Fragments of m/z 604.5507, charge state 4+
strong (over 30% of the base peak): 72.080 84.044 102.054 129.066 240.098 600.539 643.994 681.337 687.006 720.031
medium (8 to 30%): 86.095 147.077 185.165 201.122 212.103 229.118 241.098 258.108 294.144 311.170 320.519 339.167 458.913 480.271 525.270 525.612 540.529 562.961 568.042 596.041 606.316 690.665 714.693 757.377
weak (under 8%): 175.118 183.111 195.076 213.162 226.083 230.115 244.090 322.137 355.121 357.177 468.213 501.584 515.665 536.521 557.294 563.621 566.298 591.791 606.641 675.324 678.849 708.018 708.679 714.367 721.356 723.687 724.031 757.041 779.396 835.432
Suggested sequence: EQVENELAELEGDRREELTR [90%]
Modified residues: none
Explained intensity: 61%
Cleavages seen: 9 of 19
Protein match: A-type ATP synthase subunit E (atpE, I3R1C8)
Protein positions: 87-106
Protein's organism: Haloferax mediterranei
Residues the ladder does not order: E1-Q2, N5-E6, E9-E11, G12-D13, R14-T19
Fragment annotation: 687.006 y17^3, 240.098 b2-18, 72.080 imm. V, 720.031 y18^3, 643.994 y16^3, 84.044 imm. E-18, 102.054 a1, 258.108 b2, 86.095 imm. L/I, 480.271 y7^2, 562.961 y14^3, 339.167 b3-18, 525.270 y13^3, 320.519 y7^3, 201.122 int. VE-28, 229.118 int. VE, 357.177 b3, 175.118 y1, 566.298 y9^2, 230.115 a2, 468.213 b4-18, 678.849 y11-17^2, 557.294 y9-18^2, 501.584 y12^3, 835.432 y14-17^2

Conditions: The sample analysed here came from Haloferax mediterranei ATCC 33500. Sample details: strain: R-4 (ATCC 33500); material: membrane fraction (detergent micelles); genotype: wild type; treatment: anaerobic with 50 mM nitrate (denitrifying); time: 6 days anaerobic incubation; medium: 20% salt water with 0.5% yeast extract; extract: Triton X-100 solubilised membrane proteins; method: reversed-phase peptide LC, positive ESI QTOF, Auto MS/MS. The enzyme used for digestion was trypsin. Precursor fragmentation: CID.